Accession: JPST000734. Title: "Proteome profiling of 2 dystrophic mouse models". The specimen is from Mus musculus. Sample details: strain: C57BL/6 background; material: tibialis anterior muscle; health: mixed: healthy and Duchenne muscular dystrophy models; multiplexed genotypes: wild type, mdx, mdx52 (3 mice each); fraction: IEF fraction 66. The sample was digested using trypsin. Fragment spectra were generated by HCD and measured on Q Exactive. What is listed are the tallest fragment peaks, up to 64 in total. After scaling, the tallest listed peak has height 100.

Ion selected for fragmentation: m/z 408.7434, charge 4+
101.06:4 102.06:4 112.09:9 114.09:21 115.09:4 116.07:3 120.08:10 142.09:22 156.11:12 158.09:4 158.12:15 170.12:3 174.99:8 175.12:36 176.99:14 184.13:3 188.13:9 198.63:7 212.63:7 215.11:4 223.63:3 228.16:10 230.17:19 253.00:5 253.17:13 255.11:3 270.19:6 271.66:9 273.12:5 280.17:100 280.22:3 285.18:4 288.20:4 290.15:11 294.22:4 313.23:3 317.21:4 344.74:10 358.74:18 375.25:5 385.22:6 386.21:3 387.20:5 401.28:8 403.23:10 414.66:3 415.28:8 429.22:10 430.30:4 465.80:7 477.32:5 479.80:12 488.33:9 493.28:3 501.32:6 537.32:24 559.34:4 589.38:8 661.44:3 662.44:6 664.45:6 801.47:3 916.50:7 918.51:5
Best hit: (+229.16)-K(+229.16)ELEDLRDR (99%)
PTMs: a TMT 6/10/11-plex tag on the N-terminus and a TMT 6/10/11-plex tag on K1
Chemical formula: C64[13C]8H124N18[15N]2O22
Calculated mass: 1630.9408 Da
Precursor mass error: +2.3 ppm
Explained intensity: 48%
Backbone bonds with an ion: 8 of 8
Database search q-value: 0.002
Source protein: Apolipoprotein A-IV (Apoa4, P06728)
Species: Mus musculus
Neutral mass: 1630.944 Da
Order taken from the database: none
Matched peaks:
- imm E, 102.06
- imm R-NH3, 112.09
- y1-NH3, 158.09
- y1, 175.12
- y3-NH3++, 215.11
- y3++, 223.63
- whole tag, 230.17
- int. LR, 270.19
- y4-NH3++, 271.66
- y2-NH3, 273.12
- y4++, 280.17
- y2, 290.15
- b1++, 294.22
- b2++, 358.74
- int. DLR, 385.22
- b3++, 415.28
- y3-NH3, 429.22
- b4++, 479.80
- b5++, 537.32